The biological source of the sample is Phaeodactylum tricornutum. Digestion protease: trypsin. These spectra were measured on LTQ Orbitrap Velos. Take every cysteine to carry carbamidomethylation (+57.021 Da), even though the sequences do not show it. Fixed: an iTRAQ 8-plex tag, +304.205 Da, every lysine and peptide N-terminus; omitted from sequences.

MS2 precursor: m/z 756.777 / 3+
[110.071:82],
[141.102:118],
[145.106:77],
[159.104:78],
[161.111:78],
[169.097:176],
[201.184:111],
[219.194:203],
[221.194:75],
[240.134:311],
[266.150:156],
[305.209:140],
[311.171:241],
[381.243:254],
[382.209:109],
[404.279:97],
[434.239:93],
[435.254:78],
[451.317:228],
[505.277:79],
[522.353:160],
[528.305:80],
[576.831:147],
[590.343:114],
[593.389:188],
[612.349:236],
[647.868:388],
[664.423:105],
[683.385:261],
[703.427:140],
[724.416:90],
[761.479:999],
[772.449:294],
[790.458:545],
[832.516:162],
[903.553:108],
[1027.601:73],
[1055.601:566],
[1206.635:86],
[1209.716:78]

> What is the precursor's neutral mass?
The calculation (m/z − 1.00728) × 3 returns 2267.309 Da.

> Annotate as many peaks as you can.
int PA-CO 141.102, int PA 169.097, int APA 240.134, int PPA 266.150, tag ion 305.209, int APAA 311.171, y5^2+ 381.243, int PAAAA 382.209, int PPAPA 434.239, y1 451.317, int PPAPAA 505.277, y2 522.353, b3 590.343, y3 593.389, y4 664.423, b4 703.427, y5 761.479, b5-H2O 772.449, b5 790.458, y6 832.516, y7 903.553, a8 1027.601, b8 1055.601

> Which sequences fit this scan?
1) GLN(deam)LSPPAPAAAAAPAAAK | 0.95

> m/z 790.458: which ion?
That's b5 at m/z 790.458, in other words the first 5 residues (GLNLS), charge 1+.

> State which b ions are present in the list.
b3, b4, b5 and b8.

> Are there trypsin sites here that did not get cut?
No.